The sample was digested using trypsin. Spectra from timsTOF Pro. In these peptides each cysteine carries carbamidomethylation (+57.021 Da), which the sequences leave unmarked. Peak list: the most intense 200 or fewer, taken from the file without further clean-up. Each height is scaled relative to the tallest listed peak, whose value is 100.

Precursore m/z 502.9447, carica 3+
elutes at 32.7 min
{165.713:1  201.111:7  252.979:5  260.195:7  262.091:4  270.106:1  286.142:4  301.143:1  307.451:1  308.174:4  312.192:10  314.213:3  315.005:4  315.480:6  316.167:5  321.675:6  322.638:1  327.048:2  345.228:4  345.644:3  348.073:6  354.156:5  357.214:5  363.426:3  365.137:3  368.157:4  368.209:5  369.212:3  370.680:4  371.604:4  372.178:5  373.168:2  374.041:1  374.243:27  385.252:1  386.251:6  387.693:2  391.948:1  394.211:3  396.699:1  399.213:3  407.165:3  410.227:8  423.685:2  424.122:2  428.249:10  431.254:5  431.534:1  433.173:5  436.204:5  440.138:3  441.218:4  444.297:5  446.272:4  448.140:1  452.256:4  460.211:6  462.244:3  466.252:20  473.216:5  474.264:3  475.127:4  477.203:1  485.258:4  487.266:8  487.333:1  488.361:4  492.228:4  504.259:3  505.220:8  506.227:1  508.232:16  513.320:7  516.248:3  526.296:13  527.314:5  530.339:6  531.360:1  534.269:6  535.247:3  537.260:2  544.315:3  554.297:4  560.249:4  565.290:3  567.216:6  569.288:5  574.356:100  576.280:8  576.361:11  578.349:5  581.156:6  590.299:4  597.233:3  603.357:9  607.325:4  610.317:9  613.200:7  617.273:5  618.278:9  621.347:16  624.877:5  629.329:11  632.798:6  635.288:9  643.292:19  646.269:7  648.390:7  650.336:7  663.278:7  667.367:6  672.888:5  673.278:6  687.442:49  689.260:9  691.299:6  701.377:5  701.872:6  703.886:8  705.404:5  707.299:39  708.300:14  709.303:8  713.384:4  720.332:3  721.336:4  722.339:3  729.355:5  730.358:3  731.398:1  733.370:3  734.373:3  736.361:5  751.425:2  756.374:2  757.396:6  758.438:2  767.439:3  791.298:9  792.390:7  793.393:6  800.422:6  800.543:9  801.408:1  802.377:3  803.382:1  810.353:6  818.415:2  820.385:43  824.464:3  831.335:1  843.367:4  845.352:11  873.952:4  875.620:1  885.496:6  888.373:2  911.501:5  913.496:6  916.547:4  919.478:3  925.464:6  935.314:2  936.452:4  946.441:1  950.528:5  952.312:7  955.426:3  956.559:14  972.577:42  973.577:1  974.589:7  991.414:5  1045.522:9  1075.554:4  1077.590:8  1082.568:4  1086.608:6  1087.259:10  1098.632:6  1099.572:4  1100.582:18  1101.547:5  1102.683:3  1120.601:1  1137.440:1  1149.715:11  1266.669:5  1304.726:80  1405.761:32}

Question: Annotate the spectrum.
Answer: 260.195 y2, 374.243 y3, 487.333 y4, 574.356 y5, 687.442 y6, 972.577 y9, 1304.726 y12, 1405.761 y13, 407.165 b4, 535.247 b5, 707.299 b7, 354.156 b7++, 820.385 b8, 357.214 y3-NH3, 345.644 b7-NH3++, 802.377 b8-H2O, 792.390 a8, 286.142 internal GDI, 428.249 internal ISLN, 708.300 b7 isotope, 709.303 b7 2nd isotope, 793.393 a8 isotope, 803.382 b8-H2O isotope, 973.577 y9 isotope

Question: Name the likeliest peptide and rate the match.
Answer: TTGM(+15.99)KGDIISLNLK, firm, 99%

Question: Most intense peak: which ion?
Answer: mz=574.356; ion=y5; description=the last 5 residues (SLNLK), charge 1+

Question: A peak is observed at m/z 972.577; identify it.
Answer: At m/z 972.577: y9, corresponding to the last 9 residues (GDIISLNLK), charge 1+.

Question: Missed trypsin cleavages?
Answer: No cut occurred after K5, so the count is 1.

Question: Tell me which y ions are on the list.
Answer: y2, y3, y4, y5, y6, y9, y12 and y13.